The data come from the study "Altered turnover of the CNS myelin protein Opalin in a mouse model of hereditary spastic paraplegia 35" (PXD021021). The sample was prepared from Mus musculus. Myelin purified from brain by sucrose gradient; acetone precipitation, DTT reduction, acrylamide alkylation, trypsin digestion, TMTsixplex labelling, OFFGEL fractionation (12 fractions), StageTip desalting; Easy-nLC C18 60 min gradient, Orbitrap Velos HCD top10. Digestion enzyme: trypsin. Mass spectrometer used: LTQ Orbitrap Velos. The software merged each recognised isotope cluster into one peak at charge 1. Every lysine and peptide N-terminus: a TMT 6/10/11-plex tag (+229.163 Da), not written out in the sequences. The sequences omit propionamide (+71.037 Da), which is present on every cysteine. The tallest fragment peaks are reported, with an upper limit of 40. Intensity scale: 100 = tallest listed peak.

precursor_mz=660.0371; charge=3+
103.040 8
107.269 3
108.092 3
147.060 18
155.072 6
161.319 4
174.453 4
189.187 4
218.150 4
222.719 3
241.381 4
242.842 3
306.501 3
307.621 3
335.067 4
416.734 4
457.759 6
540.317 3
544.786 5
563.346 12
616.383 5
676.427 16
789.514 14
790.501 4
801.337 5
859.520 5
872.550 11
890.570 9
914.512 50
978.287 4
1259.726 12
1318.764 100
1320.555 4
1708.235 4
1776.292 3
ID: LGYILTCPSNLGTGLR
Conf.: 90%
Lower-ranked matches: none found
Modifications: only the fixed ones
Elemental formula: C85[13C]4H149N22[15N]O25S
Calculated monoisotopic mass: 1977.0920 Da
Precursor error: -1.3 ppm
Explained intensity: 37%
Backbone bonds with an ion: 6 of 15
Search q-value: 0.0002
Precursor neutral mass: 1977.089 Da
Explained peaks: {"616.383": "y6", "914.512": "y9", "457.759": "y9(2+)", "544.786": "y10(2+)", "563.346": "b3", "676.427": "b4", "789.514": "b5", "890.570": "b6", "872.550": "b6-H2O"}